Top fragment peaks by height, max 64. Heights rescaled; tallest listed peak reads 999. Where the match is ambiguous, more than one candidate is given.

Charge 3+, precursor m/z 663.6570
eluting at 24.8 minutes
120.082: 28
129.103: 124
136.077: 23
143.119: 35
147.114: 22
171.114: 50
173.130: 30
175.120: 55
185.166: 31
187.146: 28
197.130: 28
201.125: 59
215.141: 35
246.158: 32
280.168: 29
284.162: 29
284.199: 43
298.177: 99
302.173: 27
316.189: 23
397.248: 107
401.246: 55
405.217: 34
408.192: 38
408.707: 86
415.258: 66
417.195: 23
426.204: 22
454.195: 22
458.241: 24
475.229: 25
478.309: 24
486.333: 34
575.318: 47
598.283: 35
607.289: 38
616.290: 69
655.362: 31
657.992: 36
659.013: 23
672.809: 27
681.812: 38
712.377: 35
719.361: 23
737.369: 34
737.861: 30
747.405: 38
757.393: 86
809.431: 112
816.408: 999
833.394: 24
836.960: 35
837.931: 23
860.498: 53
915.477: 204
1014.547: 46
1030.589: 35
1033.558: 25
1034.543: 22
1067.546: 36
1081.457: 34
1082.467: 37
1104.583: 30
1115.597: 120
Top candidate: EGETVIMPSDVPHSLEAR + a sodium ion in place of a proton (+21.982 Da) (site open)
Confidence: 40%
Runners-up: nothing close
Precursor neutral mass: 1987.949 Da
Assigned peaks: y1 = 175.120 | y2 = 246.158 | y7++ = 405.217 | y5 = 575.318 | y6 = 712.377 | y13++ = 737.369 | y7 = 809.431 | b10 = 1081.457 | b10 M+1 = 1082.467

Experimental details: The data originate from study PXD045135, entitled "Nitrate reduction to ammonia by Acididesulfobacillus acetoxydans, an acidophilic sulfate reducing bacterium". Sample species: Acididesulfobacillus acetoxydans. Recorded for this sample: strain: DSM 29876; material: cells; medium: anoxic basal medium with glycerol and yeast extract; time: mid-exponential phase; treatment: nitrate as electron acceptor (20 mM nitrate). Proteolysis was carried out with trypsin. Acquired on Orbitrap Exploris 480 with HCD.